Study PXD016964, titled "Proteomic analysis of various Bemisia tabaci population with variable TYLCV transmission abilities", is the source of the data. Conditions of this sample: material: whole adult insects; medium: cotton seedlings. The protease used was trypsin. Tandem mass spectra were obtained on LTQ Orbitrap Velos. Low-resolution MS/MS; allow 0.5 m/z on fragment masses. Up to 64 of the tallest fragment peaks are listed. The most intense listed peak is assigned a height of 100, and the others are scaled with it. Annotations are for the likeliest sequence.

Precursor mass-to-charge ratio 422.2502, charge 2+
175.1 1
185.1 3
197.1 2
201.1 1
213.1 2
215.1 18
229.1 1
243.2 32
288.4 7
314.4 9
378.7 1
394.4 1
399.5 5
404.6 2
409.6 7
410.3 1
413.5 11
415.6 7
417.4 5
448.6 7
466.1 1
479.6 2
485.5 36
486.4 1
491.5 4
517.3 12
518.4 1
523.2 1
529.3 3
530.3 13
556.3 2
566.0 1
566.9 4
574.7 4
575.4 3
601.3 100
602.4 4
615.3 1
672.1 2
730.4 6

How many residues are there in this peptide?
Residues: 7.

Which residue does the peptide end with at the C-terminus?
Arginine (R)

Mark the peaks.
601.3 → y5
243.2 → b2
215.1 → a2
530.3 → y4
413.5 → precursor-H2O 2+
314.4 → b3
288.4 → y2
730.4 → y6
417.4 → y3
602.4 → y5 M+1

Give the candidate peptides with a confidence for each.
LEAIELR (confidence 98%)

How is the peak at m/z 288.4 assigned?
The m/z 288.4 peak is y2, meaning the last 2 residues (LR), charge 1+.

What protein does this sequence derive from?
Dynactin subunit 2 (BEMITA_LOCUS3487, A0A9P0F052), residues 278 to 284; it is shared, with other genes numbering 1.

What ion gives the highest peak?
m/z 601.3 is identified as y5, representing the last 5 residues (AIELR), charge 1+.